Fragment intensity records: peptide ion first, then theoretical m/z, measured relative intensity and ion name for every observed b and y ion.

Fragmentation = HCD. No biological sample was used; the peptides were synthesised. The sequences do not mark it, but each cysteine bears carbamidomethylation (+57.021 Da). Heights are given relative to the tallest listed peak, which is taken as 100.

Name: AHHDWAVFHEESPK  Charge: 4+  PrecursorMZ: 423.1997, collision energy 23
<peaks>
147.11 14.2 = y1
209.10 18.0 = b2
231.10 27.2 = b4(2+)
244.17 12.2 = y2
324.14 59.5 = b5(2+)
331.20 7.6 = y3
346.16 15.9 = b3
359.66 18.2 = b6(2+)
363.67 28.8 = y6(2+)
367.84 8.5 = b9(3+)
409.19 9.9 = b7(2+)
410.54 6.3 = y10(3+)
410.85 11.3 = b10(3+)
437.21 58.1 = y7(2+)
448.88 6.6 = y11(3+)
453.87 11.7 = b11(3+)
460.24 8.6 = y4
461.19 24.1 = b4
482.88 8.1 = b12(3+)
486.74 61.3 = y8(2+)
494.57 7.5 = y12(3+)
522.26 100.0 = y9(2+)
540.25 44.6 = y13(3+)
589.28 35.3 = y5
615.30 20.3 = y10(2+)
680.30 8.5 = b11(2+)
718.31 15.5 = b6
723.81 16.3 = b12(2+)
726.34 17.5 = y6
873.41 15.8 = y7
</peaks>

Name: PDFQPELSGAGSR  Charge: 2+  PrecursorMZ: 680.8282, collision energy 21
<peaks>
175.12 0.9 = y1
213.09 15.6 = b2
262.15 0.7 = y2
319.17 2.0 = y3
360.16 13.4 = b3
437.22 3.6 = y9(2+)
447.23 4.5 = y5
488.21 68.0 = b4
501.25 2.0 = y10(2+)
534.26 9.0 = y6
574.79 4.8 = y11(2+)
585.27 1.8 = b5
632.30 0.9 = y12(2+)
647.35 4.8 = y7
714.31 2.3 = b6
776.39 3.5 = y8
827.39 3.7 = b7
873.44 100.0 = y9
914.43 3.1 = b8
971.45 3.5 = b9
1001.50 7.4 = y10
1148.57 6.4 = y11
1263.60 2.7 = y12
</peaks>

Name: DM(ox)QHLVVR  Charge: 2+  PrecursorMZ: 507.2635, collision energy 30
<peaks>
175.12 42.5 = y1
263.07 30.8 = b2
274.19 38.9 = y2
312.20 26.4 = y5(2+)
373.26 54.9 = y3
376.23 13.6 = y6(2+)
391.13 9.7 = b3
449.75 41.9 = y7(2+)
486.34 81.1 = y4
528.19 20.6 = b4
623.40 100.0 = y5
641.27 15.6 = b5
740.34 24.5 = b6
751.46 63.3 = y6
839.41 9.8 = b7
</peaks>

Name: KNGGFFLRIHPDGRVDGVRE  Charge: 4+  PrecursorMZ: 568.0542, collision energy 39
<peaks>
148.06 26.7 = y1
304.16 2.5 = y2
444.24 100.0 = y8(2+)
460.25 24.4 = y4
501.75 1.9 = y9(2+)
540.30 2.4 = y14(3+)
550.28 12.1 = y10(2+)
575.28 6.0 = y5
589.32 2.5 = y15(3+)
618.81 4.8 = y11(2+)
638.34 2.8 = y16(3+)
657.35 4.3 = y17(3+)
674.35 8.4 = y6
675.35 10.8 = y12(2+)
676.36 17.3 = y18(3+)
714.37 30.0 = y19(3+)
887.47 3.2 = y8
905.48 8.6 = b16(2+)
</peaks>

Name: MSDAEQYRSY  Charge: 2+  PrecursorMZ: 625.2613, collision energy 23
<peaks>
182.08 17.8 = y1
219.08 39.6 = b2
269.11 50.0 = y2
334.11 44.6 = b3
405.14 27.9 = b4
425.21 37.8 = y3
491.21 11.0 = b8(2+)
534.72 22.1 = b9(2+)
559.74 12.7 = y9(2+)
588.28 56.2 = y4
716.34 57.9 = y5
825.31 8.8 = b7
845.38 83.8 = y6
916.42 44.8 = y7
981.41 16.4 = b8
1031.44 100.0 = y8
1068.44 8.9 = b9
1118.47 97.7 = y9
</peaks>